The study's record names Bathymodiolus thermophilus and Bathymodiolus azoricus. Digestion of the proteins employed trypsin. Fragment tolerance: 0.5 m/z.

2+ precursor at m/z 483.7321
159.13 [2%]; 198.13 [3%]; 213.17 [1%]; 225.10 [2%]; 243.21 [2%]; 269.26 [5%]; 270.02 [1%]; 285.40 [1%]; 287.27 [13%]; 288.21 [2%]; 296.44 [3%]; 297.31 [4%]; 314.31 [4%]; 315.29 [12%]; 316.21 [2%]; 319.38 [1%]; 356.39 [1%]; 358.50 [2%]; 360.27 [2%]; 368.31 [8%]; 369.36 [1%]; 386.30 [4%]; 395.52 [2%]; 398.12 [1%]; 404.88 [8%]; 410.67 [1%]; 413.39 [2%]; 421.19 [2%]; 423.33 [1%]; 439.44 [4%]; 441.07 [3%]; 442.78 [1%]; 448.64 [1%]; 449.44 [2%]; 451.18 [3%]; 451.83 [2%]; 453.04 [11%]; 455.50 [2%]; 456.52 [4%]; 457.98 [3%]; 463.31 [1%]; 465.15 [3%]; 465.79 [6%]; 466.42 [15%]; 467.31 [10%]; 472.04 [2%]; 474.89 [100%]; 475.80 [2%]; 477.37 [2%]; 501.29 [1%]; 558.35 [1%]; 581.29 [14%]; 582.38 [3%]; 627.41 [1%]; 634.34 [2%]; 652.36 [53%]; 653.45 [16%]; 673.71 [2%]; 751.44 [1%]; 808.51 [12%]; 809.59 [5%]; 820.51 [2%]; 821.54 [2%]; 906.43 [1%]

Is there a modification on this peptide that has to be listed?
Yes, the peptide carries oxidation on M7.

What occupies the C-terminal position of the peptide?
Lysine [K].

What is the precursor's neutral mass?
Neutral mass: 965.450 Da; formula: (m/z − 1.00728) × 2.

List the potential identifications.
GTGVADM[Oxidation]TAK - secure

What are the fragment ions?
[(466.42, "y4"), (581.29, "y5"), (652.36, "y6"), (808.51, "y8"), (404.88, "y8++"), (455.50, "y9++"), (315.29, "b4"), (386.30, "b5"), (820.51, "b9"), (198.13, "b3-H2O"), (297.31, "b4-H2O"), (368.31, "b5-H2O"), (287.27, "a4"), (474.89, "precursor-H2O++"), (369.36, "b5-H2O iso1"), (582.38, "y5 iso1"), (653.45, "y6 iso1"), (809.59, "y8 iso1")]

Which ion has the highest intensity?
mz=474.89; ion=precursor-H2O++; description=the whole peptide after loss of water

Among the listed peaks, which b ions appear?
b4, b5 and b9.

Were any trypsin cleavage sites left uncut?
No site was missed.

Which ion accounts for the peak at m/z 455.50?
The peak at m/z 455.50 is assigned to y9++, which represents the last 9 residues (TGVADMTAK), charge 2+.